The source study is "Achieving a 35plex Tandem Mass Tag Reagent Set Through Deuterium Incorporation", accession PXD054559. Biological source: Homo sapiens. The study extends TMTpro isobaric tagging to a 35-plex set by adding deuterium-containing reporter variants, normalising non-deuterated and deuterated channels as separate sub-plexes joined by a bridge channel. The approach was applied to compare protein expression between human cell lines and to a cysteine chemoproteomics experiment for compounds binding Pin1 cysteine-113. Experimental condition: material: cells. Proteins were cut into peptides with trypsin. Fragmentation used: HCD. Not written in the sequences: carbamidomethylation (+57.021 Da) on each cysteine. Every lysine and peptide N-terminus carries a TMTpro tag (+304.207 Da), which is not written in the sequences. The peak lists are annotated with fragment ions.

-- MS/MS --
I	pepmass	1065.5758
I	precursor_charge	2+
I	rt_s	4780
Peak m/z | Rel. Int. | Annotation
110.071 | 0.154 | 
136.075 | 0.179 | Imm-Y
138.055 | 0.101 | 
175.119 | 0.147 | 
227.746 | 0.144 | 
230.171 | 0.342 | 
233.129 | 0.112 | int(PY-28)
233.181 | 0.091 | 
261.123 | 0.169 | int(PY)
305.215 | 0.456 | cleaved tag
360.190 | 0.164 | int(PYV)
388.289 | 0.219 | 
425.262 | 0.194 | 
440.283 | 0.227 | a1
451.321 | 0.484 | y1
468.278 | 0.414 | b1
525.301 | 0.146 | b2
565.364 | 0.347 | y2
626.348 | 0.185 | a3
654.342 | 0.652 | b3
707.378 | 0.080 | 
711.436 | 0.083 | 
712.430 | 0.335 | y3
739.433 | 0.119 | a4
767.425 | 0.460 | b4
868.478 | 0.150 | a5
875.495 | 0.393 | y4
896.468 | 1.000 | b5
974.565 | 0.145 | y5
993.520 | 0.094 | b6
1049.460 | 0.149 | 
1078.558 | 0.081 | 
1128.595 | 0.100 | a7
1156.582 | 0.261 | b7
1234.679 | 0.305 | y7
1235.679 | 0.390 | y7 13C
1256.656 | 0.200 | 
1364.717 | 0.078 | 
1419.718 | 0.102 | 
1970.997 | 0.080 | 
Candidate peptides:
#1 YGELEPYVYFNK: 0.99
PTMs: only the fixed ones
Molecular formula: C90[13C]14H150N16[15N]4O27
Calculated monoisotopic mass: 2129.1330 Da
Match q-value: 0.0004
Order not fixed by the main ion series: none